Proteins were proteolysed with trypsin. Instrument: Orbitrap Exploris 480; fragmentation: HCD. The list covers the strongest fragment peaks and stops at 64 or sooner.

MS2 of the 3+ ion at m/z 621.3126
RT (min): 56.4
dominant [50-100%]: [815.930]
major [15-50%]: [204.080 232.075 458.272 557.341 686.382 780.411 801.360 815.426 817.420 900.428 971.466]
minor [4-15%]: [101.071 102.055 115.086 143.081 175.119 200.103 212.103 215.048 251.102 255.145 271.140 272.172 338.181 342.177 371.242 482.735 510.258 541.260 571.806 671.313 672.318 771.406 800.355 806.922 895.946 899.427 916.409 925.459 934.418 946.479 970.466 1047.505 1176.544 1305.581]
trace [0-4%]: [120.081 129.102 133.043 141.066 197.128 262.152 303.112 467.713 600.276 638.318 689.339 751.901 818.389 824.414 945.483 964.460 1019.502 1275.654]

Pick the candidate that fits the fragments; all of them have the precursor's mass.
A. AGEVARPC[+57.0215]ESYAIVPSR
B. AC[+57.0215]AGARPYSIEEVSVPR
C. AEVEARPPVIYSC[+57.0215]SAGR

Option B, AC[+57.0215]AGARPYSIEEVSVPR. b and y ions matched: 4 for A, 19 for B and 2 for C.

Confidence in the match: 99%
Assignments:
imm(E)	102.055
imm(C(cam))	133.043
y1	175.119
int VP	197.128
int AGA	200.103
a2	204.080
b2	232.075
int YS	251.102
y2-NH3	255.145
y2	272.172
b3	303.112
y3	371.242
y4	458.272
b9^2	467.713
y5	557.341
y6	686.382
y13^2	751.901
y14-H2O^2	771.406
y14^2	780.411
y15-H2O^2	806.922
y7	815.426
y15^2	815.930
y16^2	895.946
b9-H2O	916.409
b9	934.418
a10	1019.502
b10	1047.505
b11	1176.544
y11	1275.654
b12	1305.581
Likely also present: AAQAVEAFDYR [z=2] - b2 143.081, b3 271.140, y2 338.181, b4 342.177, y4 600.276, y5 671.313, y6 800.355, y7 899.427, y8 970.466